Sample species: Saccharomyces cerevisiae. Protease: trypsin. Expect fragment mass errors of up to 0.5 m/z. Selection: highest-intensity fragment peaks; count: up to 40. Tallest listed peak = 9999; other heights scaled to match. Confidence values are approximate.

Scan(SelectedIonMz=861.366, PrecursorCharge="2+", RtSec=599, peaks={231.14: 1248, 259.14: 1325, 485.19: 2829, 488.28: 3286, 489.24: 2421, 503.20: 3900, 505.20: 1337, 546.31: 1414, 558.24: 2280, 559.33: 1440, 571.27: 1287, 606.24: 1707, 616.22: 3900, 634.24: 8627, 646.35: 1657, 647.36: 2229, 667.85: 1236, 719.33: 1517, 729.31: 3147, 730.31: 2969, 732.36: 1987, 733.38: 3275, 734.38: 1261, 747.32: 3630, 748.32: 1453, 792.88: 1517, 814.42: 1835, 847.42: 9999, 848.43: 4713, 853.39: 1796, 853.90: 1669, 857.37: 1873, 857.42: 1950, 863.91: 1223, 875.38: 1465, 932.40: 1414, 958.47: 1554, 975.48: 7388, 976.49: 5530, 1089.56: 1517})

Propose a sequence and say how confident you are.
EEEDMIQGGSSAESPR (prob. 99%)

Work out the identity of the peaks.
847.42  y9
634.24  b5
975.48  y10
976.49  y10 isotope
848.43  y9 isotope
503.20  b4
616.22  b5-H2O
747.32  b6
488.28  y4
733.38  y7
729.31  b6-H2O
485.19  b4-H2O
732.36  y14++
857.42  b7-H2O
606.24  a5
646.35  y6
958.47  y10-NH3
719.33  a6
875.38  b7
748.32  b6 isotope
559.33  y5
932.40  b8
259.14  b2
734.38  y7 isotope
231.14  a2
667.85  y13++

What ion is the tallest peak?
The identity of the m/z 847.42 peak is y9: the last 9 residues (GGSSAESPR), charge 1+.

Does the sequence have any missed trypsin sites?
None were missed.

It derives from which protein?
Vacuolar arginine/histidine antiporter YPQ2 (YPQ2, Q06328), residues 123 to 138.